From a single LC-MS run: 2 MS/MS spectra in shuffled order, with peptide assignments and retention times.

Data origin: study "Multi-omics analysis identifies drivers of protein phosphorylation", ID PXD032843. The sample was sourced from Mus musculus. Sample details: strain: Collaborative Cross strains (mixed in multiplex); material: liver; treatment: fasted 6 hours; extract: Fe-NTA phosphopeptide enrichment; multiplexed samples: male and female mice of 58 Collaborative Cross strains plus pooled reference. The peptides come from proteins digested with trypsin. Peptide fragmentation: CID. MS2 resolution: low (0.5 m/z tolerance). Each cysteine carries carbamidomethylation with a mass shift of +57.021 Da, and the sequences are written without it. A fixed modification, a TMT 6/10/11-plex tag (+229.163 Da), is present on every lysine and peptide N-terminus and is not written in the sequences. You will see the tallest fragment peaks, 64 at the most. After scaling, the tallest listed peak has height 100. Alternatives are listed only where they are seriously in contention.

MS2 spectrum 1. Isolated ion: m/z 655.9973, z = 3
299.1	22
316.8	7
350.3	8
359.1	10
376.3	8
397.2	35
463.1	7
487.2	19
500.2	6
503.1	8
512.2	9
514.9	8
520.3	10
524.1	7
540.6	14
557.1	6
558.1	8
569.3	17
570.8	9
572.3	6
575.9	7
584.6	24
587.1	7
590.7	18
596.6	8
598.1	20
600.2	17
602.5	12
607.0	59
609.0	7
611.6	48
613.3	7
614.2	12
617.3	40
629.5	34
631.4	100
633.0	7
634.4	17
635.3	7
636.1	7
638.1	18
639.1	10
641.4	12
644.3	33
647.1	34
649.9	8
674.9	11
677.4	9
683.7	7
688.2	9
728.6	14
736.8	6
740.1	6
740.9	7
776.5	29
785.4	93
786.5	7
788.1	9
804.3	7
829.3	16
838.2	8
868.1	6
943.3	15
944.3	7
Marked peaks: y3 at 359.1; y5 at 487.2; y6 at 600.2; y8 at 829.3; y9 at 943.3; y10^2+ at 540.6; y14^2+ at 736.8; b1 at 397.2; b7^2+ at 512.2; b8^2+ at 569.3; b10^2+ at 683.7; b8-H3PO4^2+ at 520.3; b9-H3PO4^2+ at 570.8; b10-H2O^2+ at 674.9; b4 or y13^2+ at 688.2; y7 or y14-NH3^2+ at 728.6; b5 or y15^2+ at 785.4; y9 isotope at 944.3
Putative peptide: S(ph)PPPPTHNTQLGAPSR (confidence 0.90); alternatively SPPPPT(ph)HNTQLGAPSR (confidence 0.05)
Too few site-determining ions to place the modification firmly.
tR = 24.2 min

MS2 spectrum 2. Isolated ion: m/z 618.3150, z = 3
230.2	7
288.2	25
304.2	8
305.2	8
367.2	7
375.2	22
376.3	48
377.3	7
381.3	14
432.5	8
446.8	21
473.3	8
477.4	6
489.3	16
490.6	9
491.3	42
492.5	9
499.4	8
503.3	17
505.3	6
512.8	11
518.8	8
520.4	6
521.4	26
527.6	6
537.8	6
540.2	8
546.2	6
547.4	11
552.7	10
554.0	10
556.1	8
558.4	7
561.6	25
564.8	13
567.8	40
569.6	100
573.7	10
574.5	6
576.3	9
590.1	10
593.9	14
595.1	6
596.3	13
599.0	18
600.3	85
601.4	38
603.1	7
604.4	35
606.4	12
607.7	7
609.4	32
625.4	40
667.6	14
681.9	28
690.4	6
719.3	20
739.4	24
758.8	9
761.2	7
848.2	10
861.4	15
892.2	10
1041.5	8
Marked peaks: y1 at 376.3; y2 at 491.3; y3 at 604.4; y4 at 719.3; b1 at 367.2; b4^2+ at 381.3; b5^2+ at 446.8; b6^2+ at 503.3; b7^2+ at 567.8; b8^2+ at 625.4; b9^2+ at 681.9; b10^2+ at 739.4; y2-H2O at 473.3; y7-H2O^2+ at 537.8; b7-H3PO4^2+ at 518.8; b8-H3PO4^2+ at 576.3; b10-H3PO4^2+ at 690.4; y1 isotope at 377.3; y2 isotope at 492.5
Putative peptide: HS(ph)NLMLEDLDK (confidence 0.99)
tR = 92.0 min